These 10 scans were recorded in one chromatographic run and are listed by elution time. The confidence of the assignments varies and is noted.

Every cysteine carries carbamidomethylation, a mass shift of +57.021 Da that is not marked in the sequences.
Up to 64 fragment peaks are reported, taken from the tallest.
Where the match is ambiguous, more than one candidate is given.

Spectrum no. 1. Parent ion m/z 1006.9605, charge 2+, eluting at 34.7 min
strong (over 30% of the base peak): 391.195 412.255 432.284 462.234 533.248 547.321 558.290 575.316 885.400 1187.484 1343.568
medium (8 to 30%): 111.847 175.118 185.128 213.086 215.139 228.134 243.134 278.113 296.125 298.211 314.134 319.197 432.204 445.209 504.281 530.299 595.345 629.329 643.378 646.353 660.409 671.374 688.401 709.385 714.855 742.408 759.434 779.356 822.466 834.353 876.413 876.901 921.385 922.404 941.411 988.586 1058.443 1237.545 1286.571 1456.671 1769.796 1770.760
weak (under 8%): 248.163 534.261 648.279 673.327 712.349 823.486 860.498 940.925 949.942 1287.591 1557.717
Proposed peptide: IEPDTLGVEHSWDTPCR picked at isotope +1 (confidence 0.99)
Modified residues: only the fixed ones
Formula: C86H130N24O30S
Share of listed intensity explained: 36%
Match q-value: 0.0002
Organism: Bos taurus
Explained peaks: 885.400 is y15++ | 533.248 is y4 | 1343.568 is y11 | 1187.484 is y9 | 1058.443 is y8 | 921.385 is y7 | 314.134 is internal PDT | 432.204 is y3 | 243.134 is b2 | 215.139 is a2 | 779.356 is y13++ | 1769.796 is y15 | 876.901 is y15-NH3++ | 175.118 is y1 | 834.353 is y6 | 1456.671 is y12 | 1286.571 is y10 | 296.125 is internal PDT-H2O | 941.411 is y16-NH3++ | 1557.717 is y13 | 648.279 is y5 | 940.925 is y16-H2O++

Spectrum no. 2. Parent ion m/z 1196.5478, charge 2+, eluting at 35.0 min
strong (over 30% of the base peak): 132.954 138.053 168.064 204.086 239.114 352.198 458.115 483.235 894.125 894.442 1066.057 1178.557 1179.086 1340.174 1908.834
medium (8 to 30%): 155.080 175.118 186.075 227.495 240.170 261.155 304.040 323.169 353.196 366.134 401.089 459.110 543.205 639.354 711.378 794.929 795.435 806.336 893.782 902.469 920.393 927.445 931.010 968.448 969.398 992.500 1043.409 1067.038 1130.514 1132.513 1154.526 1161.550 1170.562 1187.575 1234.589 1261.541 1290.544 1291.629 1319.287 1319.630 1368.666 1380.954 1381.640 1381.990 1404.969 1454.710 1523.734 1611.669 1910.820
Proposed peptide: THIMPAEFSSCPLNSDEDVNK picked at isotope +1 (confidence 0.80)
Explained peaks: 352.198 is b3 | 239.114 is b2 | 1908.834 is y17 | 483.235 is b4 | 1130.514 is y10 | 261.155 is y2 | 920.393 is y8 | 1611.669 is y14 | 806.336 is y14++ | 1261.541 is b11 | 1290.544 is y11 | 927.445 is b8

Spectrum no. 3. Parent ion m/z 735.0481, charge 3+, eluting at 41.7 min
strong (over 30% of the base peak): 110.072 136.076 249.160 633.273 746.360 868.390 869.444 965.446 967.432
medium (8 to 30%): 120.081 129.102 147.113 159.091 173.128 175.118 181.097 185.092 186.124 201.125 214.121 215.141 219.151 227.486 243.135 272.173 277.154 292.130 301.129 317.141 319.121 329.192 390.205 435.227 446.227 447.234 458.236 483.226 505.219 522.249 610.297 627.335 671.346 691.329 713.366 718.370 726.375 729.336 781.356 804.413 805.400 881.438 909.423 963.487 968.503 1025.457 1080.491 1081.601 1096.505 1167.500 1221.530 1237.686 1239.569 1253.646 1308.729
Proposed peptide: YLEGTGCIAGVLVPAKDEPGR picked at isotope +1 (confidence 0.90)
Modified residues: only the fixed ones
Formula: C96H156N26O31S
Share of listed intensity explained: 41%
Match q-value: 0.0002
Organism: Bos taurus
Explained peaks: 136.076 is immonium Y | 869.444 is y8 | 965.446 is b9 | 249.160 is a2 | 1237.686 is y12 | 277.154 is b2 | 1081.601 is y10 | 968.503 is y9 | 1308.729 is y13 | 435.227 is y8++ | 175.118 is y1 | 458.236 is y4 | 963.487 is y19++ | 329.192 is y3 | 243.135 is internal LE

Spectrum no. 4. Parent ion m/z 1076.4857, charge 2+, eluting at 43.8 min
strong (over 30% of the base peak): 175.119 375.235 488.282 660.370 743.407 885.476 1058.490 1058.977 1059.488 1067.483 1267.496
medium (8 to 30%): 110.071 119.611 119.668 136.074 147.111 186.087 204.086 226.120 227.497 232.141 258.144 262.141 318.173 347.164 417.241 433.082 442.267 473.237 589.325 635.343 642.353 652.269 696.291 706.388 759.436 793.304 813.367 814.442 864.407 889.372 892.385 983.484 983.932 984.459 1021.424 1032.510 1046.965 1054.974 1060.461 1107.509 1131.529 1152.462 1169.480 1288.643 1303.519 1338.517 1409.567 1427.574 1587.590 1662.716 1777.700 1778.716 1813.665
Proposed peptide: GQVGGEINVEMDAAPGVDLSR + a calcium ion in place of two protons (+37.947 Da) (site open) (confidence 0.90)
Explained peaks: 1067.483 is p-H2O++ | 885.476 is y9 | 175.119 is y1 | 1267.496 is b12 | 375.235 is y3 | 743.407 is y7 | 1409.567 is b14 | 589.325 is y5 | 1338.517 is b13 | 226.120 is internal APG | 473.237 is y4-NH3 | 983.932 is y19++ | 1131.529 is y11 | 814.442 is y8 | 983.484 is y10-NH3 | 793.304 is b8 | 1152.462 is b11 | 186.087 is b2 | 892.385 is b9 | 1021.424 is b10 | 1662.716 is b17

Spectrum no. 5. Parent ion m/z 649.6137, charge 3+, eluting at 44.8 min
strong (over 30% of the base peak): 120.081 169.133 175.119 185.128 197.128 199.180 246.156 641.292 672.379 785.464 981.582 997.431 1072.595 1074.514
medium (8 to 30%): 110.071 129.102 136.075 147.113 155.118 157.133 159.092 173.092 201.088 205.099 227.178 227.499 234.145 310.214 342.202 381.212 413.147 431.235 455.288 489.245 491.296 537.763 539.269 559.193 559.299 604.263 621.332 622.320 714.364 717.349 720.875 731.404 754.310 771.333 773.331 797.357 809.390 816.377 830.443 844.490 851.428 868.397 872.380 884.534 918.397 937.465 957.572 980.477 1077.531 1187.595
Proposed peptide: AEDGSVIDYELIDQDAR and a calcium ion in place of two protons (+37.947 Da), position not fixed by the fragments (confidence 0.90)
Organism: Bos taurus
Explained peaks: 246.156 is y2 | 175.119 is y1 | 997.431 is y8 | 173.092 is a2 | 604.263 is y5 | 717.349 is y6 | 830.443 is y7 | 489.245 is y4 | 201.088 is b2 | 816.377 is y14++ | 136.075 is immonium Y

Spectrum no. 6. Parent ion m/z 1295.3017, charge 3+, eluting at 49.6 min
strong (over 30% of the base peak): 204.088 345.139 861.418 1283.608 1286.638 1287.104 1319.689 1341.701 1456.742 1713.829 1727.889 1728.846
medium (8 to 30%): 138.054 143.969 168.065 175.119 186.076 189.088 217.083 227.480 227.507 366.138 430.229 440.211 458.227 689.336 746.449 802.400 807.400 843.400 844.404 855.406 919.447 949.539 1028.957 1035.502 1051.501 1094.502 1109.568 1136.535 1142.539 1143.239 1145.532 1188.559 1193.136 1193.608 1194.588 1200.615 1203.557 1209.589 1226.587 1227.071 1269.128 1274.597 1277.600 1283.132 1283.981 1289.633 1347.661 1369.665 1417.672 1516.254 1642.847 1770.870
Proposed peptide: SEAGLPAEVHIQDHGDGTHTITYIPLCPGAYTVTIK with a sodium ion in place of a proton (+21.982 Da); the site is not settled (confidence 0.40)
Explained peaks: 1319.689 is y12 | 345.139 is b4 | 1713.829 is y31++ | 1347.661 is b13 | 1269.128 is y23++ | 1289.633 is p-NH3+++ | 1274.597 is b24-NH3++ | 430.229 is a5 | 949.539 is y9 | 458.227 is b5 | 1200.615 is y22++ | 1028.957 is b20-H2O++ | 1136.535 is b22-NH3++ | 440.211 is b5-H2O | 189.088 is a2 | 1094.502 is b21++ | 1109.568 is y10 | 217.083 is b2

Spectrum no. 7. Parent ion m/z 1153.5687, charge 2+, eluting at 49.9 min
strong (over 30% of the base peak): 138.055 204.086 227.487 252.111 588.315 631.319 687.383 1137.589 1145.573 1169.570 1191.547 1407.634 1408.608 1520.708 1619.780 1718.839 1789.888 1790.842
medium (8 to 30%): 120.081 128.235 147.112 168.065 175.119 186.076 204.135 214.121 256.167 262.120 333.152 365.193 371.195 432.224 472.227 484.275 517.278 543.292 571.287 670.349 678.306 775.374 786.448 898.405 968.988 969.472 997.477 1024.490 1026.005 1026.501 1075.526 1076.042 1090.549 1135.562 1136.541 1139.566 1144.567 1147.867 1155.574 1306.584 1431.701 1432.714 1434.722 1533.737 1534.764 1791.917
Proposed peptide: GVVNFAVVITDGHVTGSPCGGIK + a sodium ion in place of a proton (+21.982 Da) (site open) (confidence 0.90)
Organism: Bos taurus
Explained peaks: 1619.780 is y16 | 1520.708 is y15 | 1407.634 is y14 | 1137.589 is b11 | 1789.888 is y18 | 631.319 is y6 | 1718.839 is y17 | 1169.570 is y12 | 588.315 is b6 | 687.383 is b7 | 1144.567 is p-H2O++ | 571.287 is b6-NH3 | 1026.501 is y20++ isotope | 432.224 is internal VNFA | 1075.526 is y21++ | 670.349 is b7-NH3 | 517.278 is b5 | 256.167 is b3 | 786.448 is b8 | 1306.584 is y13 | 262.120 is internal NF | 120.081 is immonium F | 775.374 is y8 | 968.988 is y19++ | 1026.005 is y20++ | 147.112 is y1

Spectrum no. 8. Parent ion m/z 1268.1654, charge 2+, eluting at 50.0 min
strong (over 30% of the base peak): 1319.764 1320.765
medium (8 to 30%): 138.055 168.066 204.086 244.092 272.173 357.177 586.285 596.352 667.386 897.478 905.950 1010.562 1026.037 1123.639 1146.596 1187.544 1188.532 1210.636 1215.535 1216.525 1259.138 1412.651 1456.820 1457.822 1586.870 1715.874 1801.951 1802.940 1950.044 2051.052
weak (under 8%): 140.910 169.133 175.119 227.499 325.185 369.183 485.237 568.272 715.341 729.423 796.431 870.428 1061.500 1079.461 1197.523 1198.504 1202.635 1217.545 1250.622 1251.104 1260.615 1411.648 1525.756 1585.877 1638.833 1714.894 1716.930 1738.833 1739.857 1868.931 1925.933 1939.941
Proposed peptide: DQLQTFSEEHPVLLTAAPLNPSK (confidence 0.75)
Explained peaks: 1320.765 is y13 | 1457.822 is y14 | 244.092 is b2 | 1215.535 is b10 | 1802.940 is y17 | 1259.138 is p-H2O++ | 1586.870 is y15 | 1146.596 is y21++ | 357.177 is b3 | 1950.044 is y18 | 1210.636 is y22++ | 586.285 is b5 | 2051.052 is y19 | 1026.037 is y19++ | 1412.651 is b12 isotope | 485.237 is b4 | 715.341 is b6-H2O | 568.272 is b5-H2O | 1738.833 is b15 | 1198.504 is b10-NH3 | 1411.648 is b12 | 1197.523 is b10-H2O | 729.423 is y14++ | 325.185 is internal PLN

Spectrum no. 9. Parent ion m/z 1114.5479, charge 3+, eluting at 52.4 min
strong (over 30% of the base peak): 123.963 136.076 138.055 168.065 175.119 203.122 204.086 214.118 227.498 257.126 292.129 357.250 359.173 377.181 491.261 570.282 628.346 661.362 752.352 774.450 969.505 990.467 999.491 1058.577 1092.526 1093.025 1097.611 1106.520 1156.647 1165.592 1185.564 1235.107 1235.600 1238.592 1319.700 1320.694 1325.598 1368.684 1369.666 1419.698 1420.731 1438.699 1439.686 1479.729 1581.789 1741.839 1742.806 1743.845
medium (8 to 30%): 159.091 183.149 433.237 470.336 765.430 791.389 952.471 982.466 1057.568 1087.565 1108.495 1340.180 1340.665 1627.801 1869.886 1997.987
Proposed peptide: VNYQTGPIVWGEPGTN[Deamidated]GQHAFYQLIHQGTK (confidence 0.75) or VNYQTGPIVWGEPGTNGQ[Deamidated]HAFYQLIHQGTK (confidence 0.05) or VNYQTGPIVWGEPGTNGQHAFYQ[Deamidated]LIHQGTK (confidence 0.05)
Localization is not certain.
Organism: Bos taurus
Explained peaks for the leading candidate: 999.491 is y18++ | 214.118 is b2 | 1185.564 is y21++ | 1093.025 is y20++ isotope | 1235.600 is y22++ isotope | 1581.789 is b15-H2O | 136.076 is immonium Y | 359.173 is b3-H2O | 1368.684 is y25++ | 377.181 is b3 | 1092.526 is y20++ | 1235.107 is y22++ | 433.237 is y4 | 1997.987 is y18 | 159.091 is immonium W | 1340.180 is y24++

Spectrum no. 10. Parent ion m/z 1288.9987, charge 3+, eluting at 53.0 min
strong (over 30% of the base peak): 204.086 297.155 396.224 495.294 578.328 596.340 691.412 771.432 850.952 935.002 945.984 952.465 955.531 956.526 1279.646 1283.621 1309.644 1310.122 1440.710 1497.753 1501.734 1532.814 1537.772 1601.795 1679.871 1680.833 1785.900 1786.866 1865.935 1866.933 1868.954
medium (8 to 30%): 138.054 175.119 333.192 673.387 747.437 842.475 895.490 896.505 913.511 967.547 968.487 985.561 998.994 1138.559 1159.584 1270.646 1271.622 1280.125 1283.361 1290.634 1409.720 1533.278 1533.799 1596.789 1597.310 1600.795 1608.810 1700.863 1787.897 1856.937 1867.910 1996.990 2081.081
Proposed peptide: KGSITSVQAIYVPADDLTDPAPATTFAHLDATTVLSR and a sodium ion in place of a proton (+21.982 Da), position not fixed by the fragments (confidence 0.40)
Explained peaks: 1868.954 is y18 | 1309.644 is y25++ | 935.002 is y18++ | 1532.814 is y14 | 1440.710 is y27++ | 1680.833 is y32-H2O++ | 850.952 is y16++ | 747.437 is y7 | 998.994 is b19++ | 175.119 is y1 | 985.561 is b10 | 1700.863 is y16 | 673.387 is b7 | 1596.789 is y30++ | 1996.990 is b19 | 967.547 is b10-H2O | 1787.897 is y34-H2O++ | 1159.584 is y22-NH3++

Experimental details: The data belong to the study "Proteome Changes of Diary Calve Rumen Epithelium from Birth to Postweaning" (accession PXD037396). Sample organism: Bos taurus. Experimental condition: strain: Holstein; material: rumen epithelium. Protein digestion was performed with trypsin. These are HCD spectra acquired on Q Exactive HF.